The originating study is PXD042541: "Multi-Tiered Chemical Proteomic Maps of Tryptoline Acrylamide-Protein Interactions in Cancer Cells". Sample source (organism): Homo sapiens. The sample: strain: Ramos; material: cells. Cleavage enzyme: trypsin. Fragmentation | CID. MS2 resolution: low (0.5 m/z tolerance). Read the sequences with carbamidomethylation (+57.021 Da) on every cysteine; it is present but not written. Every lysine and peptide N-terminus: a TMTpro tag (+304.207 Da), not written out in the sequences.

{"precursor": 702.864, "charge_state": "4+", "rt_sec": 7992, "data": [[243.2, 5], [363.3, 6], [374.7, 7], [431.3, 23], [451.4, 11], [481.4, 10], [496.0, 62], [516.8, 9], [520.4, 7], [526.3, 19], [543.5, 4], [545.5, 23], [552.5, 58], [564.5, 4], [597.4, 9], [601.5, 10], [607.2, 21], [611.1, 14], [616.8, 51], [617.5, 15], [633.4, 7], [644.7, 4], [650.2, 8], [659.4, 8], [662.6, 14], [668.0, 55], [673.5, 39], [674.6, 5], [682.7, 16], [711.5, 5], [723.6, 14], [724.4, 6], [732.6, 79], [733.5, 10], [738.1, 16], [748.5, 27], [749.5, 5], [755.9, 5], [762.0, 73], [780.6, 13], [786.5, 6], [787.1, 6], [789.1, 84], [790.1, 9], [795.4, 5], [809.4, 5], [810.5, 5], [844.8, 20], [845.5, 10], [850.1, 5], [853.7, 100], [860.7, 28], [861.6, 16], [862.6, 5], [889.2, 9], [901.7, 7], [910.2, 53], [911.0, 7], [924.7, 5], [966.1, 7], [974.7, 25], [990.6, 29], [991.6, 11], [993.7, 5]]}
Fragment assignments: 363.3: y3, 481.4: y8^2, 496.0: b6^2, 516.8: y9^2, 520.4: b2, 526.3: y4, 545.5: y10^2, 552.5: b7^2, 597.4: y5, 607.2: y16^3, 611.1: y11^2, 633.4: b3, 650.2: y17^3, 668.0: y12^2, 673.5: b9^2, 711.5: y6, 723.6: y13-H2O^2, 732.6: y13^2, 748.5: b4, 749.5: b4 13C, 789.1: y14^2, 853.7: y15^2, 860.7: b12^2, 889.2: b13^2, 910.2: y16^2, 924.7: b14^2, 974.7: y17^2, 990.6: b6, 991.6: b6 13C
Interpretation: SQLDLELEIENMGAHLNAYTSR
Confidence: 99%
PTMs: only the fixed ones; Elemental formula: C114[13C]7H195N31[15N]2O41S; Intensity explained: 66%; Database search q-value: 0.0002